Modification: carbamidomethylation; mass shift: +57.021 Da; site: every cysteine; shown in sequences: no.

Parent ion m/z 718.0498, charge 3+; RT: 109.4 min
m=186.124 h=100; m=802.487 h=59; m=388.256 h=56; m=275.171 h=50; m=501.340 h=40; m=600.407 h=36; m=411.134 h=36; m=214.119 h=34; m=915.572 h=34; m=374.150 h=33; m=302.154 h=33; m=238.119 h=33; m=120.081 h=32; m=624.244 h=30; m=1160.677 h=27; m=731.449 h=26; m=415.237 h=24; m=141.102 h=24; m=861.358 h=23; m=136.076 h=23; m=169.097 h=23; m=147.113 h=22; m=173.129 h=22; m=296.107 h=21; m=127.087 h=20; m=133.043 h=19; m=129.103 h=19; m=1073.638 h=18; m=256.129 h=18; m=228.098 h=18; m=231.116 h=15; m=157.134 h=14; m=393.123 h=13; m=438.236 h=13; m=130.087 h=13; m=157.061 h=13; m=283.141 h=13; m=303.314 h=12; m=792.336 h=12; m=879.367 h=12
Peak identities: y1 +K (147.11), y3 +GA (275.17), y4 +L (388.26), y5 +L (501.34), y6 +V (600.41), y7 +M (731.45), y8 +A (802.49), y9 +L (915.57), y11 +SA (1073.64), y12 +S (1160.68), b2 +NV (214.12), b3 +C (374.15), b5 +YS (624.24), b7 +PA (792.34), b8 +S (879.37), y1-H2O (129.10), y1-NH3 (130.09), b8-H2O (861.36), a2 (186.12), int. PA-CO (141.10), int. PA (169.10), int. MV (231.12), int. SPA-H2O (238.12), int. SPA (256.13), int. AMV (302.15), int. CYS-H2O (393.12), int. CYS (411.13), int. LAMV (415.24), immonium C(cam) (133.04), immonium Y (136.08)
Peptide: NVCYSPASISSALAMVLLGAK [high, 90%]
Elemental formula: C94H158N24O29S2
Backbone bonds with an ion: 15 of 20
Protein match: Leukocyte elastase inhibitor (Serpinb9, O08797)

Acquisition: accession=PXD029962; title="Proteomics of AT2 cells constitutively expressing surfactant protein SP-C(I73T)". The specimen is from Mus musculus. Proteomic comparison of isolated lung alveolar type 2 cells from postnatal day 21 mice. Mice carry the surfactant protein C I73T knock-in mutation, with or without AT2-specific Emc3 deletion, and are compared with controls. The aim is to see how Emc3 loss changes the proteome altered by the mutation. Experimental condition: strain: C57BL/6J; material: isolated lung alveolar type 2 cells; genotype: wild type (WT/CreERT). The peptides come from proteins digested with trypsin. Instrument: Q Exactive HF (fragmentation by HCD).